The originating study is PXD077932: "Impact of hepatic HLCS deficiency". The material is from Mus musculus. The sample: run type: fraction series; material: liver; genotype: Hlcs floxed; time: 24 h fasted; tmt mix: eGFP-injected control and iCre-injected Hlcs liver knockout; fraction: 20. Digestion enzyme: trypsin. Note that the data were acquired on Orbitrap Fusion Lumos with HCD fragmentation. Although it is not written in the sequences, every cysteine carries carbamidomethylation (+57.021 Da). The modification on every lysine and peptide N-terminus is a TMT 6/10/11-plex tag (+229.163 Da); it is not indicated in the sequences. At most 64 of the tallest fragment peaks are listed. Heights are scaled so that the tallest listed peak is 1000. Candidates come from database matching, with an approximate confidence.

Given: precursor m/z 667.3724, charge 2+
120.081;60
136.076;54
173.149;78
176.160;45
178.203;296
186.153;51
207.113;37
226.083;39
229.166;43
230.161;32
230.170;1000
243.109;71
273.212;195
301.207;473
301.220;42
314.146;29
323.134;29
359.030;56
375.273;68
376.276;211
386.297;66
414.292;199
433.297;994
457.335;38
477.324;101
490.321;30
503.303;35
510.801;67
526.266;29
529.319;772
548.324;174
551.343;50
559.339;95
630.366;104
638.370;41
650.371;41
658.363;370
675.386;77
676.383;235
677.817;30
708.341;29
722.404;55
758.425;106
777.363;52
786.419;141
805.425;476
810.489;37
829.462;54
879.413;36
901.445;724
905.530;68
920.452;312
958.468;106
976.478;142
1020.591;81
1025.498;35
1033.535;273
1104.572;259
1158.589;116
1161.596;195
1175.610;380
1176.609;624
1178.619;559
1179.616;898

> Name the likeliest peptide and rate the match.
ALDEQDGK
Assignment confidence: very high

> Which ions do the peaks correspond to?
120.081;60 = none
136.076;54 = none
173.149;78 = none
176.160;45 = none
178.203;296 = none
186.153;51 = none
207.113;37 = none
226.083;39 = none
229.166;43 = none
230.161;32 = none
230.170;1000 = intact tag
243.109;71 = none
273.212;195 = a1
301.207;473 = b1
301.220;42 = none
314.146;29 = none
323.134;29 = none
359.030;56 = none
375.273;68 = none
376.276;211 = y1
386.297;66 = a2
414.292;199 = b2
433.297;994 = y2
457.335;38 = none
477.324;101 = none
490.321;30 = none
503.303;35 = none
510.801;67 = none
526.266;29 = none
529.319;772 = b3
548.324;174 = y3
551.343;50 = none
559.339;95 = none
630.366;104 = a4
638.370;41 = none
650.371;41 = none
658.363;370 = b4
675.386;77 = none
676.383;235 = y4
677.817;30 = none
708.341;29 = none
722.404;55 = none
758.425;106 = a5
777.363;52 = none
786.419;141 = b5
805.425;476 = y5
810.489;37 = none
829.462;54 = none
879.413;36 = none
901.445;724 = b6
905.530;68 = none
920.452;312 = y6
958.468;106 = b7
976.478;142 = none
1020.591;81 = none
1025.498;35 = none
1033.535;273 = y7
1104.572;259 = none
1158.589;116 = none
1161.596;195 = none
1175.610;380 = none
1176.609;624 = none
1178.619;559 = none
1179.616;898 = none

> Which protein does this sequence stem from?
GTP-binding protein 10 (Gtpbp10, Q8K013), residues 342 to 349.

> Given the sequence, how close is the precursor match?
Theory gives m/z 667.3718; the error is then +0.9 ppm.